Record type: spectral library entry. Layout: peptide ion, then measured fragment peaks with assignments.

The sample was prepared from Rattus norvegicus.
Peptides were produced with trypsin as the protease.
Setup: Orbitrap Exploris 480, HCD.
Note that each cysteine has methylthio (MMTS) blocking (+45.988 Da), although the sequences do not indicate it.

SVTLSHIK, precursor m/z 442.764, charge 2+
  m=159.113 h=999 <a_2>
  m=698.418 h=673 <y_6>
  m=187.108 h=253 <b_2>
  m=484.286 h=157 <y_4>
  m=597.371 h=109 <y_5>
  m=439.230 h=104 <TLSH internal>
  m=552.313 h=97
  m=187.142 h=72 <TL-CO internal>
  m=660.323 h=64
  m=349.714 h=61 <y_6++>
  m=147.113 h=56 <y_1>
  m=338.182 h=54 <LSH internal>
  m=397.256 h=51 <y_3>
  m=110.071 h=50 <immonium H>
  m=433.759 h=42 <p-H2O++>
  m=524.321 h=42
  m=288.156 h=42 <b_3>
  m=199.180 h=38
  m=114.091 h=37
  m=225.098 h=35 <SH internal>
  m=129.102 h=33 <y_1-H2O>
  m=260.196 h=32 <y_2>
  m=421.219 h=31
  m=130.086 h=31 <y_1-NH3>
  m=330.664 h=30
  m=270.144 h=27 <b_3-H2O>
  m=680.410 h=26 <y_6-H2O>
  m=411.236 h=23
  m=340.707 h=21 <y_6-H2O++>
  m=215.138 h=21 <TL internal>
  m=436.229 h=20
  m=387.204 h=19
  m=143.118 h=19
  m=251.149 h=18 <HI internal>
  m=287.148 h=17
  m=772.386 h=17
  m=201.123 h=16 <VT internal>
  m=607.320 h=15 <b_6-H2O>
  m=372.703 h=14
  m=573.287 h=14
  m=175.118 h=13
  m=708.405 h=13
  m=773.405 h=13
  m=227.175 h=12
  m=371.214 h=11
  m=451.264 h=11 <LSHI internal>
  m=590.220 h=11
  m=534.307 h=10
ID confidence: near certain